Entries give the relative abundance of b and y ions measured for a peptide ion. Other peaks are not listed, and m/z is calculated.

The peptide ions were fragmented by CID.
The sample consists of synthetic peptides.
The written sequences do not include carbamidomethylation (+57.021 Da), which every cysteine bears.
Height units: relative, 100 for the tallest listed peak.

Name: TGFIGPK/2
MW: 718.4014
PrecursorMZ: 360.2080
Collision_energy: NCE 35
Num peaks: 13
147.113 1 y1
159.076 30 b2
244.166 7 y2
281.173 7 y5^2
301.187 55 y3
306.145 37 b3
309.684 2 y6^2
414.271 50 y4
419.229 11 b4
476.250 2 b5
561.340 100 y5
573.303 1 b6
618.361 54 y6

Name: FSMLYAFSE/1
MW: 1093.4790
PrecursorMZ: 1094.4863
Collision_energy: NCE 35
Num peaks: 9
382.161 3 y3
453.198 2 y4
479.232 3 b4
616.261 14 y5
642.296 11 b5
713.333 41 b6
729.345 8 y6
860.386 100 y7
947.418 34 y8

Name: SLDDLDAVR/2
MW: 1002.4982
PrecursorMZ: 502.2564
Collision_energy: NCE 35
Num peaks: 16
175.119 5 y1
201.123 28 b2
274.187 5 y2
316.150 9 b3
345.224 9 y3
402.198 4 y7^2
431.177 10 b4
458.740 6 y8^2
460.251 25 y4
544.261 10 b5
573.336 12 y5
659.288 5 b6
688.362 18 y6
730.325 3 b7
803.389 100 y7
829.394 6 b8

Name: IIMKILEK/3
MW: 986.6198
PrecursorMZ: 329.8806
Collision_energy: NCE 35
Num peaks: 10
147.113 1 y1
227.175 11 b2
243.659 1 b4^2
251.665 2 y4^2
315.713 2 y5^2
381.233 100 y6^2
389.239 3 y3
437.775 34 y7^2
502.324 2 y4
630.419 2 y5

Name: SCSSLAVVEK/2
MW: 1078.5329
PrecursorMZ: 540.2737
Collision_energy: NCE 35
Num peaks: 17
248.070 26 b2
276.155 6 y2
335.102 6 b3
375.224 18 y3
416.742 1 y8^2
422.134 3 b4
474.292 12 y4
496.758 7 y9^2
535.218 1 b5
545.329 13 y5
606.255 4 b6
658.413 9 y6
705.324 8 b7
745.445 22 y7
804.392 5 b8
832.477 100 y8
933.435 7 b9

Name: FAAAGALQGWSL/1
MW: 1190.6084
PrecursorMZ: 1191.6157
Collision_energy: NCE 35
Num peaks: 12
489.246 4 b6
590.293 9 y5
602.330 10 b7
703.377 10 y6
730.388 24 b8
774.414 3 y7
787.410 13 b9
831.436 9 y8
902.473 19 y9
973.510 100 y10
1044.547 3 y11
1060.521 43 b11

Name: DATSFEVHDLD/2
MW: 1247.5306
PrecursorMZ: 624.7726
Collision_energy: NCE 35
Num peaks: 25
187.071 3 b2
247.129 4 y2
288.119 15 b3
362.156 3 y3
364.167 2 y6^2
375.151 7 b4
437.701 4 y7^2
444.198 3 b8^2
481.217 6 y8^2
499.215 40 y4
501.712 22 b9^2
522.219 38 b5
531.741 75 y9^2
558.254 100 b10^2
567.259 9 y10^2
598.283 38 y5
651.262 14 b6
727.326 51 y6
750.330 28 b7
874.394 51 y7
887.389 11 b8
961.426 55 y8
1002.416 45 b9
1062.474 19 y9
1115.500 42 b10